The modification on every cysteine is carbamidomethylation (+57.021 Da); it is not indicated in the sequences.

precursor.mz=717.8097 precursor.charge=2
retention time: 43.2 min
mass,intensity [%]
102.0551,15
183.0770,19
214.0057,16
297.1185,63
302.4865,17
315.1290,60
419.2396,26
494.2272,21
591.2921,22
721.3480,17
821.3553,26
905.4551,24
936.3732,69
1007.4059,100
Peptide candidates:
1. EANLADDN[Deamidated]GDFPR (prob. 0.98)
Mods: deamidation on N8
Elemental formula: C59H87N17O25
Observed mass: 1433.605 Da
Order taken from the database: E1-N3, D7-N8, G9-D10, F11-R13
What each peak is: a1 = 102.0551, b2-H2O = 183.0770, b3-H2O = 297.1185, b3 = 315.1290, y3 = 419.2396, y5 = 591.2921, y7 = 821.3553, y8 = 936.3732, y9 = 1007.4059

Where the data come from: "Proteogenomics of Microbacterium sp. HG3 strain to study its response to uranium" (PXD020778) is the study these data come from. This sample is of Microbacterium sp. origin. Recorded for this sample: strain: HG3. Protease: trypsin. The mass spectrometer was Q Exactive HF.